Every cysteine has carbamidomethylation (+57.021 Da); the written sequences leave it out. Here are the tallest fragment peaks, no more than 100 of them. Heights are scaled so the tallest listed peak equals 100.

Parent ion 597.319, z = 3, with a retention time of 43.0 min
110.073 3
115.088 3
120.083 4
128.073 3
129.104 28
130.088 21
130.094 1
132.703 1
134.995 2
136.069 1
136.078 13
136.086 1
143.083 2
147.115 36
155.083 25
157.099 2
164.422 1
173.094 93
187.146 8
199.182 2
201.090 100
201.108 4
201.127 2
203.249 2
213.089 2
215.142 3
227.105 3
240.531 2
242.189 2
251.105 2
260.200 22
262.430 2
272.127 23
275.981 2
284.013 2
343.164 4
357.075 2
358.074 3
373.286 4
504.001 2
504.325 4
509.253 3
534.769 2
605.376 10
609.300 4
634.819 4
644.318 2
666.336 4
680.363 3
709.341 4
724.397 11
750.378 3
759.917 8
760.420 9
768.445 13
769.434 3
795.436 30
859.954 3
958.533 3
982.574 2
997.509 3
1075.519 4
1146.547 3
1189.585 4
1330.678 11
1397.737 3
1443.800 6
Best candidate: AEAAGHRDTLYTMLIK (99%)
Mods: none
Elemental formula: C78H128N22O24S
Bond coverage: 11 of 15
Protein match: Tumor necrosis factor receptor superfamily member 10B (TNFRSF10B, O14763)
Position in protein: 373-388
Species: Homo sapiens
Observed mass: 1788.935 Da
Residues whose order the peaks leave open: G5-D8, T9-L10
Assignments:
Imm-H	110.073
AA-CO internal	115.088
y1-H2O+	129.104
y1-NH3+	130.088
Imm-Y	136.078
AA internal	143.083
y1+	147.115
a2+	173.094
y3++	187.146
b2+	201.090
TL internal	215.142
y2-H2O+	242.189
y2+	260.200
b3+	272.127
b4+	343.164
y3+	373.286
y4+	504.325
LYTM internal	509.253
y5+	605.376
b13++	709.341
y12++	724.397
y13++	759.917
y13++ iso1	760.420
y6+	768.445
y14++	795.436
y15++	859.954
y8+	982.574

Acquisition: Organism(s): Homo sapiens. Proteolysis was carried out with trypsin. Precursors were fragmented using HCD.